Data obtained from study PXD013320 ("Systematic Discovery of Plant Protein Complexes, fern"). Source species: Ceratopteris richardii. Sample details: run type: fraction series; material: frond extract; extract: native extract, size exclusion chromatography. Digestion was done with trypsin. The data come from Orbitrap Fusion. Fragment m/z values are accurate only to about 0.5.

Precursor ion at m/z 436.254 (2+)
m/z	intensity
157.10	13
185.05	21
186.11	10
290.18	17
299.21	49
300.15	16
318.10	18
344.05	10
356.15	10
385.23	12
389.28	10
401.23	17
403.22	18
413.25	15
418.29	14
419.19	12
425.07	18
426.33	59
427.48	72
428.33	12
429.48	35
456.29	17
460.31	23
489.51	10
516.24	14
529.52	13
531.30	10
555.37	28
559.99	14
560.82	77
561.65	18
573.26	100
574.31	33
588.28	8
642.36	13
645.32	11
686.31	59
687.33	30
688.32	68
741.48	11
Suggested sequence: NALGLLDR
P(correct): 99%
Lower-ranked matches: none found
Mods: none | Elemental formula: C37H66N12O12 | Calculated mass: 870.4923 Da | Explained intensity: 42% | Protein match: GPI inositol-deacylase (KP509_16G039500, A0A8T2T2L2) | Taxon: Ceratopteris richardii | Neutral mass: 870.493 Da
Assigned peaks: y1-H2O (157.10) | y2 (290.18) | b3 (299.21) | b4 (356.15) | y3-H2O (385.23) | y3 (403.22) | precursor-H2O++ (427.48) | y4 (516.24) | y5 (573.26) | y5 13C (574.31) | y6 (686.31) | y6 13C (687.33)